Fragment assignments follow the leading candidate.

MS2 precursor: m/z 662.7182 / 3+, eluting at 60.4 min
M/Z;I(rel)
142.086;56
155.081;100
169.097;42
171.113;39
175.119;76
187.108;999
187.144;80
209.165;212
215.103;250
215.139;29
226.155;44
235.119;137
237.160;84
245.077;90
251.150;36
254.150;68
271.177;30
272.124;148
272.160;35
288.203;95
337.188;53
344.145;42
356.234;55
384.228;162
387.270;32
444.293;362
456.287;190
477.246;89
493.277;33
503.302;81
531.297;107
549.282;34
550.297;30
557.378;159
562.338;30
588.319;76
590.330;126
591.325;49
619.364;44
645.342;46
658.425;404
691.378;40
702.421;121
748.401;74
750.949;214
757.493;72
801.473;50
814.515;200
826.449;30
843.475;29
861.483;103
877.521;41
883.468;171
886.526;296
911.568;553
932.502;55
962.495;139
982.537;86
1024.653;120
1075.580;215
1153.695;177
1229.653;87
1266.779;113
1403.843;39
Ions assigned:
ion	m/z
y1	175.119
y2	288.203
y3	387.270
y4	444.293
y5	557.378
y6	658.425
y7	757.493
y8	814.515
y9	911.568
y9++	456.287
y10	1024.653
y11	1153.695
y12	1266.779
y13	1403.843
y13++	702.421
y14++	750.949
y15++	801.473
y17++	886.526
b2	215.103
b3	272.124
b9	962.495
b10	1075.580
b12	1229.653
y2-NH3	271.177
y17-H2O++	877.521
a2	187.108
internal PG	155.081
internal GL	171.113
internal LT-CO	187.144
internal LT	215.139
internal PH	235.119
internal HL	251.150
internal PGV	254.150
internal GLT	272.160
internal PHLE	477.246
internal HLEL	493.277
internal PHLEL	590.330
First choice: DVGLTPHLELPGVTIGVIR (almost certain, 99%)
Modified residues: none | Monoisotopic mass: 1985.1310 Da | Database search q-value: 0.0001 | From protein: Sll0553 protein (sll0553, Q55390) | Organism: Synechocystis sp. | Precursor neutral mass: 1985.133 Da
Looks chimeric with: ENVVGYIFDLR (2+), giving y4 550.297, y6 826.449, y7 883.468, y8 982.537

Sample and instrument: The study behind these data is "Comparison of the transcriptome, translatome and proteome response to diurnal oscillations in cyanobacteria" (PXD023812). The sample is from Synechocystis sp. PCC 6803 substr. GT-I. The sample: strain: PCC 6803 substrain GT-I; material: cells; medium: BG-11; setting: turbidostat photobioreactor, artificial day-night light regime, 7% CO2. Cleaved with trypsin. Instrument used: Q Exactive HF. Fragmentation used: HCD.